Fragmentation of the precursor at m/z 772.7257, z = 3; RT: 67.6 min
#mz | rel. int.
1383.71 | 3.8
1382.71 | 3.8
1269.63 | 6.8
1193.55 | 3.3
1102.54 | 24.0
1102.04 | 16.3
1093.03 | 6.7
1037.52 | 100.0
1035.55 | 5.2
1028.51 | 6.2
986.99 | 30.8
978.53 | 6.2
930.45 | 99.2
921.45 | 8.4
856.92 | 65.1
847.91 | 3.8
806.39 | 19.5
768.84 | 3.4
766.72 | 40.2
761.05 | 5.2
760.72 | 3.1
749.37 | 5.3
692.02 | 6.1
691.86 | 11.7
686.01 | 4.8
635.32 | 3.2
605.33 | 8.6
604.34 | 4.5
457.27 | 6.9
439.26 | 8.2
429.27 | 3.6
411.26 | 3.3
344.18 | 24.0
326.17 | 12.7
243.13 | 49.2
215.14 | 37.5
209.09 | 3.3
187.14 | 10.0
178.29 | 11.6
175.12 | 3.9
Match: IETLFTNDLD(-18.01)HGPYISETLR, probability 90%
Modifications: dehydration on D10
Theoretical neutral mass: 2315.1434 Da
Explained intensity: 93%
Bonds covered: 13 of 19
Protein match: DNA-directed RNA polymerase subunit beta (rpoB, P0A8V4)
Position in protein: 333-352
Species: Escherichia coli
Measured neutral mass: 2315.155 Da
Peak annotations: 175.12 [y1]; 605.33 [y5]; 978.53 [y8]; 1035.55 [y9]; 1269.63 [y11]; 635.32 [y11++]; 1382.71 [y12]; 691.86 [y12++]; 749.37 [y13++]; 806.39 [y14++]; 856.92 [y15++]; 930.45 [y16++]; 986.99 [y17++]; 1037.52 [y18++]; 692.02 [y18+++]; 1102.04 [y19++]; 243.13 [b2]; 344.18 [b3]; 457.27 [b4]; 604.34 [b5]; 921.45 [y16-H2O++]; 1028.51 [y18-H2O++]; 1093.03 [y19-H2O++]; 326.17 [b3-H2O]; 439.26 [b4-H2O]; 847.91 [b15-NH3++]; 215.14 [a2]; 429.27 [a4]; 766.72 [p-H2O+++]; 1102.54 [y19++ iso1]; 1383.71 [y12 iso1]

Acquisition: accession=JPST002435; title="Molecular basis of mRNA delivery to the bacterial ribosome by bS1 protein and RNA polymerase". Sample species: Escherichia coli. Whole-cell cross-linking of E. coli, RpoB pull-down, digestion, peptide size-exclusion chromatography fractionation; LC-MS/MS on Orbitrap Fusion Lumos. The sample: fraction: peptide SEC fraction 8. The protease here was trypsin. Acquisition: HCD on Orbitrap Fusion Lumos.